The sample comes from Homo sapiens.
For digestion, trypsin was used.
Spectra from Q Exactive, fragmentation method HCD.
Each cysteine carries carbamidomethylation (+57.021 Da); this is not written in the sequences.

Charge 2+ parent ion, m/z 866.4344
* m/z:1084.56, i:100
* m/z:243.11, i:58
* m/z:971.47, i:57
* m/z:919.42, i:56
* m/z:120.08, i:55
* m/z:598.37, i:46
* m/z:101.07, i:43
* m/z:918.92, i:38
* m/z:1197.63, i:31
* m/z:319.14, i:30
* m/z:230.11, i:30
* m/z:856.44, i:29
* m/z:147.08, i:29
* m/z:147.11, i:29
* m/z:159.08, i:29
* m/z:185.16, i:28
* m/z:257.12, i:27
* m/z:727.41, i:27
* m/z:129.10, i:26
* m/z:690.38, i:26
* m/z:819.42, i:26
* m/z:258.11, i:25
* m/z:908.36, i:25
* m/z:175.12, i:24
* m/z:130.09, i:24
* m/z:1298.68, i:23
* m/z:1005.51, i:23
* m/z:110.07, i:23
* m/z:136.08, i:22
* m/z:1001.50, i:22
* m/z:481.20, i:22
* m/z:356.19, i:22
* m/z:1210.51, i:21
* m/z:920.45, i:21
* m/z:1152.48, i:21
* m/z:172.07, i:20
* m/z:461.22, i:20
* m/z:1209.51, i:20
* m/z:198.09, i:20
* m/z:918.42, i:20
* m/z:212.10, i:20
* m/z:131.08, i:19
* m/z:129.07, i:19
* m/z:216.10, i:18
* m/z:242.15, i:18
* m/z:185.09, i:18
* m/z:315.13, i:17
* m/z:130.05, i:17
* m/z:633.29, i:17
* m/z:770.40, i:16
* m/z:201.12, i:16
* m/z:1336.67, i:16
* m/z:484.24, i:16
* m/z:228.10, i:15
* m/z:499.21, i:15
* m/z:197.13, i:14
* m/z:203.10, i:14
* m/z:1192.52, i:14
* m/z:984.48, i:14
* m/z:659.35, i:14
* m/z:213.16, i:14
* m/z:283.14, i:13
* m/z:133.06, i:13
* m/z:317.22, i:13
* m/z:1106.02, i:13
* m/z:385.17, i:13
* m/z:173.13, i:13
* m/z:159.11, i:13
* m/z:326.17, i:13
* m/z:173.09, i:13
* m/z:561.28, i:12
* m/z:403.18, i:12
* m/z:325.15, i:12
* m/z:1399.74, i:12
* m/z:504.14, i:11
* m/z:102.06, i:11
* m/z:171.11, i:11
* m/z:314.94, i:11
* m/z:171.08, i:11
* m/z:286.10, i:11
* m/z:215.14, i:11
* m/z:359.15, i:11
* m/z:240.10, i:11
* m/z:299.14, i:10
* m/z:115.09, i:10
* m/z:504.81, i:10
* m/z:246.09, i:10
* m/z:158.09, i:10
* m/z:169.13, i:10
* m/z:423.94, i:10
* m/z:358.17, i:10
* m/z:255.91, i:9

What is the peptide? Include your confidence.
SASSTTILDEEPIVNR (0.90)

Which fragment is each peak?
102.06  imm(E)
131.08  a2+
158.09  y1-NH3+
159.08  b2+
175.12  y1+
228.10  b3-H2O+
315.13  b4-H2O+
598.37  y5+
727.41  y6+
856.44  y7+
971.47  y8+
1084.56  y9+
1197.63  y10+
1298.68  y11+
1399.74  y12+